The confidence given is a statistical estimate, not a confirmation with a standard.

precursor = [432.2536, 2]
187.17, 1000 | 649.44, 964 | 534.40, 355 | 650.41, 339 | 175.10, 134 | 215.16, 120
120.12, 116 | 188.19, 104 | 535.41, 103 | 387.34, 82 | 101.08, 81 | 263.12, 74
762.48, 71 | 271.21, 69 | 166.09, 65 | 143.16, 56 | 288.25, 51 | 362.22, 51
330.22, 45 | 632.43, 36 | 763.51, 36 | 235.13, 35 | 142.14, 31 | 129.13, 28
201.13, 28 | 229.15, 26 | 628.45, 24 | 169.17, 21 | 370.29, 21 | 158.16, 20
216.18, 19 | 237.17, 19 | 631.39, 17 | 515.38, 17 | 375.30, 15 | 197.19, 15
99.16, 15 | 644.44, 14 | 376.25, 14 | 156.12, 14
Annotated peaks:
  175.10 y1
  288.25 y2
  387.34 y3
  534.40 y4
  649.44 y5
  762.48 y6
  215.16 b2
  330.22 b3
  271.21 y2-NH3
  370.29 y3-NH3
  631.39 y5-H2O
  632.43 y5-NH3
  197.19 b2-H2O
  187.17 a2
  120.12 imm F
  535.41 y4 isotope
  650.41 y5 isotope
  763.51 y6 isotope
Top hit: TLDFVLR
How sure: 0.99
Mods: none
Molecular formula: C40H66N10O11
Theoretical neutral mass: 862.4913 Da
Precursor mass error: +1.6 ppm
Cleavages seen: 6 of 6
Protein: Spermatogenesis-associated protein 20-like TRX domain-containing protein (Nmar_1191, A9A5T2)
Neutral mass: 862.493 Da

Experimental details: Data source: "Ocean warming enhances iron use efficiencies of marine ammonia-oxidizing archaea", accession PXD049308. Biological source: Nitrosopumilus maritimus SCM1. Experimental condition: strain: SCM1; material: whole cells; medium: trace metal clean medium with 1 mM ammonia. Enzyme used for proteolysis: trypsin. For these measurements the instrument was Orbitrap Fusion. Expect fragment mass errors of up to 0.5 m/z.